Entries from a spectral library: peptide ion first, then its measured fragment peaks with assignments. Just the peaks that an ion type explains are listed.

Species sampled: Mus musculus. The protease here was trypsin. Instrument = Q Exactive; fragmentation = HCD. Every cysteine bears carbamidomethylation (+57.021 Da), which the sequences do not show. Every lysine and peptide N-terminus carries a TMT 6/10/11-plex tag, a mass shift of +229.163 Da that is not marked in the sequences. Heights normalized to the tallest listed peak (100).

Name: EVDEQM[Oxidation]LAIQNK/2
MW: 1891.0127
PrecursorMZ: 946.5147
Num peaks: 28
230.170 100 intact tag
331.218 18 a1
359.213 34 b1
376.276 27 y1
430.286 11 a2
458.282 20 b2
473.291 3 y2-NH3
490.319 22 y2
573.309 59 b3
600.365 3 y3-H2O
601.349 11 y3-NH3
618.376 29 y3
674.355 6 a4
702.349 13 b4
731.462 14 y4
802.412 7 a5
802.499 12 y5
830.410 21 b5
913.445 12 b6-CH4SO
914.520 32 precursor-CH4SO++
915.016 43 precursor-CH4SO++ M+1
915.585 5 y6
977.443 2 b6
998.618 9 y7-CH4SO
1026.532 9 b7-CH4SO
1097.565 11 b8-CH4SO
1210.654 5 b9-CH4SO
1255.720 5 y9-CH4SO
Probability: 99%

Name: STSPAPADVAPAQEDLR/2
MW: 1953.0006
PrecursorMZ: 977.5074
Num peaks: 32
157.109 2 y1-H2O
158.093 4 y1-NH3
175.119 30 y1
200.103 2 internal AQ
230.170 46 intact tag
271.176 10 y2-NH3
284.124 14 internal PAD
288.203 100 y2
297.155 4 internal PAQ
317.202 26 b1
383.194 3 internal PADV
390.255 10 a2
400.240 4 b2-H2O
403.230 3 y3
418.251 26 b2
454.231 2 internal PADVA
477.288 21 a3
487.273 14 b3-H2O
505.282 35 b3
541.227 7 internal PAQED
584.326 3 b4-H2O
645.376 17 a5
673.370 28 b5
811.395 3 y7-NH3
828.422 13 y7
899.452 3 y8
956.492 26 b8
998.524 28 y9
1055.553 4 b9
1126.592 8 b10
1281.642 12 y12
1449.727 11 y14
Probability: 99%